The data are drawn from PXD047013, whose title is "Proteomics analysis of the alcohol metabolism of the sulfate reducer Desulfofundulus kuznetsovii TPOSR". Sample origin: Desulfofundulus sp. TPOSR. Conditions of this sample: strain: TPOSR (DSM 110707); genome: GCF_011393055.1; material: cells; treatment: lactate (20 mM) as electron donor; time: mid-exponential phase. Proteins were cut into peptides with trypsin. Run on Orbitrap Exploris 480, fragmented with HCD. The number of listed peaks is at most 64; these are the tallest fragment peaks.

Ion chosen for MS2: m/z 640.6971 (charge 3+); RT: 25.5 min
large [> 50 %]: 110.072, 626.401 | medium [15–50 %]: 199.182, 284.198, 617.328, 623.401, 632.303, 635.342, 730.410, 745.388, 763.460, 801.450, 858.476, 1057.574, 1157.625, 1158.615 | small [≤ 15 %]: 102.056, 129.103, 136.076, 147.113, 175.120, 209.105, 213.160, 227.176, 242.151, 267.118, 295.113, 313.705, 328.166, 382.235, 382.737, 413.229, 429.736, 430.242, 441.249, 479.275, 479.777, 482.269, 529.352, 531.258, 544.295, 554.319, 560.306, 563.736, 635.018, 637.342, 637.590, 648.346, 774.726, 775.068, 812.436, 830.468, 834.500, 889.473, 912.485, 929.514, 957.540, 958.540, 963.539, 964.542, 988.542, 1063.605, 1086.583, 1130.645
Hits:
1) RTSADTILVEAHPLVAAR, 0.99
Mods: none
Molecular formula: C83H142N26O26
Mass error: +5.5 ppm
Bond coverage: 10 of 17
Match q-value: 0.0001
Neutral mass: 1919.069 Da
Peak labels:
ion	m/z
y1 +R	175.12
y5	529.35
y6 +P	626.40
y6²⁺	313.71
y7 +H	763.46
y7²⁺	382.24
y8 +A	834.50
y9 +E	963.54
y9²⁺	482.27
b5	531.26
b6 +T	632.30
b7 +I	745.39
b8 +L	858.48
b8²⁺	429.74
b9 +V	957.54
b9²⁺	479.28
b10 +E	1086.58
b11 +A	1157.63
b3-NH3	328.17
precursor-NH3³⁺	635.02
internal IL-CO	199.18
internal AH	209.11
internal LV	213.16
internal IL	227.18
internal VAA	242.15
internal LVA	284.20
imm E	102.06
imm H	110.07
b9²⁺ isotope	479.78
b9 isotope	958.54
y9 isotope	964.54